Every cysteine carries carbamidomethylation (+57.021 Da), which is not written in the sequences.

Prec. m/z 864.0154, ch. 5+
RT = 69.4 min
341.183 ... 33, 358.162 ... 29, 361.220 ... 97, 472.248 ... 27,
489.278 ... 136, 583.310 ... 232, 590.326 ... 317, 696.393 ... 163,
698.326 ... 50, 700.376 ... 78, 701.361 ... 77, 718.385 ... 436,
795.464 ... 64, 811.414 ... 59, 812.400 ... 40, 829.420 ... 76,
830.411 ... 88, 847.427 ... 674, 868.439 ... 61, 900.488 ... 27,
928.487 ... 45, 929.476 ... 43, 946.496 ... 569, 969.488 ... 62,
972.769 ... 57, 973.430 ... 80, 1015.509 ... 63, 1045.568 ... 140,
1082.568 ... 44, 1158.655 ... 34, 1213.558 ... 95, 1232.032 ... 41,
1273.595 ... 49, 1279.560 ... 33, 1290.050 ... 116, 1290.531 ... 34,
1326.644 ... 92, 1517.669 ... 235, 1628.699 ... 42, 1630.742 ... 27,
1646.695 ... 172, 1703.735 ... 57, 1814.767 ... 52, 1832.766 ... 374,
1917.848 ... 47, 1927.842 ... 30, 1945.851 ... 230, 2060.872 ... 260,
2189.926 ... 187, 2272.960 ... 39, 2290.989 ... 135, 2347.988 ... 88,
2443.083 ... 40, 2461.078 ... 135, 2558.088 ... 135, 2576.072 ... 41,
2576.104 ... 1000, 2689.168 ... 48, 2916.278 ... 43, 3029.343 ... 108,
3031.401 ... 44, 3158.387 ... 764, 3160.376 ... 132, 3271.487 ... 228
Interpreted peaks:
- 341.183: int DPK
- 358.162: int EID
- 361.220: y3
- 472.248: y4-NH3
- 489.278: y4
- 583.310: int PKDIE
- 590.326: y5
- 696.393: int PKDIEI
- 700.376: y6-H2O
- 701.361: y6-NH3
- 718.385: y6
- 829.420: y7-H2O
- 830.411: y7-NH3
- 847.427: y7
- 900.488: b9
- 928.487: y16++
- 929.476: y8-NH3
- 946.496: y8
- 972.769: b27+++
- 973.430: b18++
- 1015.509: b10
- 1045.568: y9
- 1158.655: y10
- 1273.595: b12
- 1279.560: b24-H2O++
- 1517.669: b14
- 1628.699: b15-H2O
- 1646.695: b15
- 1703.735: b16
- 1814.767: b17-H2O
- 1832.766: b17
- 1917.848: a18
- 1927.842: b18-H2O
- 1945.851: b18
- 2060.872: b19
- 2189.926: b20
- 2272.960: b21-H2O
- 2290.989: b21
- 2347.988: b22
- 2443.083: b23-H2O
- 2461.078: b23
- 2558.088: b24-H2O
- 2576.104: b24
- 2916.278: b27
- 3029.343: b28
- 3158.387: b29
- 3271.487: b30
Top candidate: ASLGDKKAEDEEEDEGEIDETGLDPKDIEIVVEQTQVSR (very high)
Calculated mass: 4315.0351 Da
Mass error: +1.3 ppm
Bonds covered: 24 of 38
Protein: Nascent polypeptide-associated complex subunit alpha (EGD2, Q5ANP2)
Organism: Candida albicans

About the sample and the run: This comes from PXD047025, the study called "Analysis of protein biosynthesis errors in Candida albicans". This sample is of Candida albicans origin. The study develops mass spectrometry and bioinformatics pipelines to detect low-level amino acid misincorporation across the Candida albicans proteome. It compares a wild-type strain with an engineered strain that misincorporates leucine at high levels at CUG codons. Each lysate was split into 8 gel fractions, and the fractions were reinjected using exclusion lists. Experimental condition: strain: T0; genotype: wild type; material: cells; medium: YPD; time: exponential phase (OD 1.0-1.5). Digestion protease: trypsin. The spectra were recorded on Q Exactive.